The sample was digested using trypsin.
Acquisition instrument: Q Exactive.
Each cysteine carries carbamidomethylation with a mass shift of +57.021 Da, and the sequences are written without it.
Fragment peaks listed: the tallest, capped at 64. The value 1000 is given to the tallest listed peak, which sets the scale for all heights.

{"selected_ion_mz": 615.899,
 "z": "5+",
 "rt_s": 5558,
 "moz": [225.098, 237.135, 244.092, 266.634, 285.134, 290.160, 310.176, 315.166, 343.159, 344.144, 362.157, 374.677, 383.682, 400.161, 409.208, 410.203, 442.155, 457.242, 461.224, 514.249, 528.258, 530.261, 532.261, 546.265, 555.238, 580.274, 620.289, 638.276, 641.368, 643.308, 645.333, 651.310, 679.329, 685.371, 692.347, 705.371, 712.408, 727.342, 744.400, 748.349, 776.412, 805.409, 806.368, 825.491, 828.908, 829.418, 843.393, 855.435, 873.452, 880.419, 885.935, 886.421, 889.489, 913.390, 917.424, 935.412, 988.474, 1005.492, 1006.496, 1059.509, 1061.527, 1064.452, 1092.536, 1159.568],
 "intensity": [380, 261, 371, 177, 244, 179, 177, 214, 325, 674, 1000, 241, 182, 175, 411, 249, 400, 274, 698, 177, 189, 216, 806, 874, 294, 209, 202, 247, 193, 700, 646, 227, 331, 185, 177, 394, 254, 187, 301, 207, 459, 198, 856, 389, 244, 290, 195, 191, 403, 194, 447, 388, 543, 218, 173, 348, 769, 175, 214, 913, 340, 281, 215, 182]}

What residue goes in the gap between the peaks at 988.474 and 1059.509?
The residue mass of alanine (A) is 71.037, which matches the gap of 71.035.

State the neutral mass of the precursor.
Result 3074.459 Da; calc: (m/z − 1.00728) × 5.

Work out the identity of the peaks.
225.098 = b2, 237.135 = internal HV, 244.092 = internal EN, 266.634 = b5^2, 285.134 = internal HF, 344.144 = b3-H2O, 362.157 = b3, 374.677 = b7-H2O^2, 383.682 = b7^2, 400.161 = internal HFD, 409.208 = y3, 410.203 = b8-H2O^2, 461.224 = b4, 514.249 = b5-H2O, 528.258 = y4-H2O, 530.261 = y9^2, 532.261 = b5, 546.265 = y4, 645.333 = y5, 679.329 = b6, 744.400 = y6, 748.349 = b7-H2O, 828.908 = b15^2, 855.435 = y7-H2O, 873.452 = y7, 885.935 = b16^2, 988.474 = y8, 1059.509 = y9, 1061.527 = b10-H2O

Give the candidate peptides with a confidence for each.
SHHVAFSAELTHPIENM(+15.99)VADEVVHFDK
Certainty: near certain
Likely also present: NPDDITQEEYGEFYK, 3+, precursor 616.60. Ions: 310.176 = y2, 442.155 = b4, 457.242 = y3, 555.238 = b5, 643.308 = y5, 806.368 = y6, 913.390 = b8, 935.412 = y7, 1064.452 = y8